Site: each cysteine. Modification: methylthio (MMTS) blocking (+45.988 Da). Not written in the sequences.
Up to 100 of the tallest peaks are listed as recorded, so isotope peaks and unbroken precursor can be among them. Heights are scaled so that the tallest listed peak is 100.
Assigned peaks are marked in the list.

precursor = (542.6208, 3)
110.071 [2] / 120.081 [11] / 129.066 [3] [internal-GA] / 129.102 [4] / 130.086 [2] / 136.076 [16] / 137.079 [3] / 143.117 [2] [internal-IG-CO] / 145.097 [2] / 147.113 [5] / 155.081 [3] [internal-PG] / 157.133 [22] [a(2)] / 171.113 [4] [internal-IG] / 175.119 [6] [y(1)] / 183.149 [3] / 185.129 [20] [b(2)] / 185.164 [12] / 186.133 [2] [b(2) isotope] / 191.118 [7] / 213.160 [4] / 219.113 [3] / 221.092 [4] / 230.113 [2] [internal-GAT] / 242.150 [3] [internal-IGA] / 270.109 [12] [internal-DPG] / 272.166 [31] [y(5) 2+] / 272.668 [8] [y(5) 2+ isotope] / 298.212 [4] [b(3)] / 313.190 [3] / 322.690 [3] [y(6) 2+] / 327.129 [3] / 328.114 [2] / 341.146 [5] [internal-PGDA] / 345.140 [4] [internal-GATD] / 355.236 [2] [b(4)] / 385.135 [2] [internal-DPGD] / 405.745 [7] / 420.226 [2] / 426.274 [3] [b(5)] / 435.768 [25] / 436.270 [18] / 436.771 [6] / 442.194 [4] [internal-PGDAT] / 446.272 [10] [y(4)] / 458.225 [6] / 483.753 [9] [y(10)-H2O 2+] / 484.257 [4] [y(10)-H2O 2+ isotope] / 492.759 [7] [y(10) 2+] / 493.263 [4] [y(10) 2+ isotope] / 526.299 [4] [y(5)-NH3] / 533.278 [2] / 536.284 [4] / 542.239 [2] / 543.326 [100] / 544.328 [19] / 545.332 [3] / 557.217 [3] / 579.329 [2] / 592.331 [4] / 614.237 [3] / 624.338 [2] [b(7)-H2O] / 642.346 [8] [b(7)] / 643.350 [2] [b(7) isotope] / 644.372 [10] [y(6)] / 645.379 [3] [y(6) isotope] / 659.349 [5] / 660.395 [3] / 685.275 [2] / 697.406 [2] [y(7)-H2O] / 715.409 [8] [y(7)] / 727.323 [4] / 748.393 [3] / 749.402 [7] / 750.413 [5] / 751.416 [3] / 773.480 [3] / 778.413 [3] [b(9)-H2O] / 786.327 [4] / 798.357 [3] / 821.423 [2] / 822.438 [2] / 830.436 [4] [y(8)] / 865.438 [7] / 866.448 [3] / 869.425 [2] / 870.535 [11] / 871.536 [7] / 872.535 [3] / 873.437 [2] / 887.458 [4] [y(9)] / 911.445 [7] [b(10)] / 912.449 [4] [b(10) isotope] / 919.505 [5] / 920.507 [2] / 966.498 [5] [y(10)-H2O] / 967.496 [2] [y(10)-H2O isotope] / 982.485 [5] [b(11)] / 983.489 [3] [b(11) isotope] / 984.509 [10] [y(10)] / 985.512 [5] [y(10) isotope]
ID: ALIGATDPGDATPGTIR
Confidence in the match: high, 99%
Next best: n/a
Modified residues: none
Elemental formula: C69H116N20O25
Monoisotopic mass: 1624.8420 Da
Precursor error: -0.9 ppm
Bonds covered: 12 of 16
Protein: Nucleoside diphosphate kinase (Nme3, Q99NI1)
Position in protein: 106-122
Species: Rattus norvegicus
Neutral mass: 1624.841 Da
Order not shown by the fragments: A1-L2, T6-D7, G14-I16

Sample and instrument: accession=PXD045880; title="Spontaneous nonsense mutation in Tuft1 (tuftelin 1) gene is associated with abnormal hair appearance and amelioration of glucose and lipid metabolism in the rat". The analysed material came from Rattus norvegicus. The digest was prepared with trypsin. The instrument in this experiment was Orbitrap Exploris 480; ions were fragmented by HCD.